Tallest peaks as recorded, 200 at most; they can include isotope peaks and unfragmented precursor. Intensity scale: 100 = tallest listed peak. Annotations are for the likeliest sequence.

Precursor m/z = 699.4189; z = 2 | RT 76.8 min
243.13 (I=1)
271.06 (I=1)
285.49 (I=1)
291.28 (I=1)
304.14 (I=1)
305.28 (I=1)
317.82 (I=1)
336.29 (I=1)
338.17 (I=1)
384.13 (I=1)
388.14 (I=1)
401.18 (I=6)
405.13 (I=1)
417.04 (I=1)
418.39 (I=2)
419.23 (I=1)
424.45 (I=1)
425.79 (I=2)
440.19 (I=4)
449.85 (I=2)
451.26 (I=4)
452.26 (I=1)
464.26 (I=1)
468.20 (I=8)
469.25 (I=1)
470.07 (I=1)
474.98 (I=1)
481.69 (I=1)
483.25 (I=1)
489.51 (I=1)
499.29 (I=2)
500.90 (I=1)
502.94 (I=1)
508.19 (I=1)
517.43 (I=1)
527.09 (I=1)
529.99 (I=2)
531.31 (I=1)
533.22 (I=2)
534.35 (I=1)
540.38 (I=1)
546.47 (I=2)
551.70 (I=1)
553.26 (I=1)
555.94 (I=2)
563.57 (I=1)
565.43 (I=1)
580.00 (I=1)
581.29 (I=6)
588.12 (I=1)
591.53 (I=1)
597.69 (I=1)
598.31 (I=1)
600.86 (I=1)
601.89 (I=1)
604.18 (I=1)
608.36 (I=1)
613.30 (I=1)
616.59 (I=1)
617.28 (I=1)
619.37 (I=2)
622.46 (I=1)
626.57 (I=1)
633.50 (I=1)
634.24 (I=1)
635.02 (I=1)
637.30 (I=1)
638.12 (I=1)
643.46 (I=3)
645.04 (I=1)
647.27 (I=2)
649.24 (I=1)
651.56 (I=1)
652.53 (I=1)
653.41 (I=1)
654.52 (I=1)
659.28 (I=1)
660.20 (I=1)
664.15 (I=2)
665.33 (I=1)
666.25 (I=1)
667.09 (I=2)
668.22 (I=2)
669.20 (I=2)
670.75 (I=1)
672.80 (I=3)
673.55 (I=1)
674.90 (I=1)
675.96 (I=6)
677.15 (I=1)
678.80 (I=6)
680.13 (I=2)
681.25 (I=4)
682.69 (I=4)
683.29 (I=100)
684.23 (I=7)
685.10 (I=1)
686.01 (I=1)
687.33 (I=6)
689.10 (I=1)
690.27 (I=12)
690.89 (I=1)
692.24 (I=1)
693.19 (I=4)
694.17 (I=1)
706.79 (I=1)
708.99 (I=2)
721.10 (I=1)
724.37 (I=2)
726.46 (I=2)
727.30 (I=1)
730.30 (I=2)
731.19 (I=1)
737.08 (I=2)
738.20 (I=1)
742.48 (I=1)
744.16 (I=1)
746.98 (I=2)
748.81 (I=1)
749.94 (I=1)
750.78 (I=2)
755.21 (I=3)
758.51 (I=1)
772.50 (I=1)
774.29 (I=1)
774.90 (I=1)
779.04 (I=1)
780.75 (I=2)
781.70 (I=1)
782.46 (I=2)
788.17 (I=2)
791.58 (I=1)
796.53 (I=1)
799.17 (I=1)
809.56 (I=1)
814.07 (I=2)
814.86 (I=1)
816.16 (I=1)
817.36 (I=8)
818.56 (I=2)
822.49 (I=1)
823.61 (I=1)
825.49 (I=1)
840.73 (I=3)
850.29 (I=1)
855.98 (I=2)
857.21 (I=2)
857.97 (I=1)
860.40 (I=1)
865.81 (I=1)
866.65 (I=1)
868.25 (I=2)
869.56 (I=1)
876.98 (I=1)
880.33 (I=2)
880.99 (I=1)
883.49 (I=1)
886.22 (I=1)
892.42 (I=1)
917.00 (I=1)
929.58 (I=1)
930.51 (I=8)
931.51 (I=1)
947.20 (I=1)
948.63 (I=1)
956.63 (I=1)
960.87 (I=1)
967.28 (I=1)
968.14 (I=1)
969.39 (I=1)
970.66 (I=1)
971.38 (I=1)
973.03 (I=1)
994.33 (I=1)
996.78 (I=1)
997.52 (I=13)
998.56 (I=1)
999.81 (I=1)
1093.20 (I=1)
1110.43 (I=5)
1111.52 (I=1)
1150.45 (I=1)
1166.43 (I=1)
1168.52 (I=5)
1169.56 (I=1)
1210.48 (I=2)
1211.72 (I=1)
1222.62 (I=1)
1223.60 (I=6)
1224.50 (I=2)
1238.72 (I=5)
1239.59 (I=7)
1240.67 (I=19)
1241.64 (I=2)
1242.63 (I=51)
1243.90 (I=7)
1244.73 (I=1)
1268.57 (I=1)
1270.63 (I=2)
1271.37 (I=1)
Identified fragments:
401.18  y3
643.46  y5
730.30  y6
817.36  y7
930.51  y8
468.20  b1
581.29  b2
755.21  b4
997.52  b6
1110.43  b7
1223.60  b8
440.19  a1
690.27  prec-H2O^2+
469.25  b1 isotope
731.19  y6 isotope
818.56  y7 isotope
931.51  y8 isotope
998.56  b6 isotope
1111.52  b7 isotope
1224.50  b8 isotope
Proposed peptide: [TMTpro]-YISSLEILR
Confidence in the match: 99%
Formula: C58[13C]7H109N13[15N]2O18
Theoretical neutral mass: 1396.8251 Da
Precursor error: -1.3 ppm
Intensity explained: 18%
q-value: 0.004
Protein match: Titin (TTN, Q8WZ42)
Neutral mass: 1396.823 Da

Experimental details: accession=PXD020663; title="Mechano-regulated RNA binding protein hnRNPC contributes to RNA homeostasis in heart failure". Species: Homo sapiens. Enzyme used for proteolysis: trypsin. MS instrument: Orbitrap Fusion Lumos | fragmentation: CID. Fragment m/z values are accurate only to about 0.5.